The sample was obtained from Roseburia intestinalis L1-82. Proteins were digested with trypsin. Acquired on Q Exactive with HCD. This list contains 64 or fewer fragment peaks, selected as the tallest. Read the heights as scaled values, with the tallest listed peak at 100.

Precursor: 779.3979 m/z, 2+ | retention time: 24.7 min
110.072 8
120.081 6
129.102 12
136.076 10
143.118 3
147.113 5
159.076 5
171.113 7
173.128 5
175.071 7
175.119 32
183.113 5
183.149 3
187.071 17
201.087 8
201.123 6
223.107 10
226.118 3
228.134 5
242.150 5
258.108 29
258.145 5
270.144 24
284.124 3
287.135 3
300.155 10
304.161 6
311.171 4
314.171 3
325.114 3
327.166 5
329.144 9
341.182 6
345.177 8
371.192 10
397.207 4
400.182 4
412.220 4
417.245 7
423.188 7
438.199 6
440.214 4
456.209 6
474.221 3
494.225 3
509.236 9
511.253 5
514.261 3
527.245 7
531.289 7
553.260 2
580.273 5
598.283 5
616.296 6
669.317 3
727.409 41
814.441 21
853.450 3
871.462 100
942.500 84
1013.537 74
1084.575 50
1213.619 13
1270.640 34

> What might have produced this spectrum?
SSIGEAAAGSPVNLER
Probability: 0.99

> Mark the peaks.
m/z 175.119: y1
m/z 304.161: y2
m/z 417.245: y3
m/z 531.289: y4
m/z 727.409: y6
m/z 814.441: y7
m/z 871.462: y8
m/z 942.500: y9
m/z 1013.537: y10
m/z 1084.575: y11
m/z 1213.619: y12
m/z 1270.640: y13
m/z 175.071: b2
m/z 345.177: b4
m/z 474.221: b5
m/z 616.296: b7
m/z 287.135: y2-17
m/z 514.261: y4-17
m/z 853.450: y8-18
m/z 270.144: b3-18
m/z 327.166: b4-18
m/z 456.209: b5-18
m/z 527.245: b6-18
m/z 598.283: b7-18
m/z 669.317: b8-18
m/z 143.118: internal-IG-28
m/z 159.076: internal-GE-28
m/z 171.113: internal-IG
m/z 173.128: internal-SI-28
m/z 183.113: internal-SI-18
m/z 187.071: internal-GE
m/z 201.087: internal-EA
m/z 201.123: internal-SI
m/z 228.134: internal-NL
m/z 258.108: internal-GEA
m/z 258.145: internal-SIG
m/z 300.155: internal-IGE
m/z 311.171: internal-PVN
m/z 329.144: internal-GEAA
m/z 341.182: internal-GSPV
m/z 371.192: internal-IGEA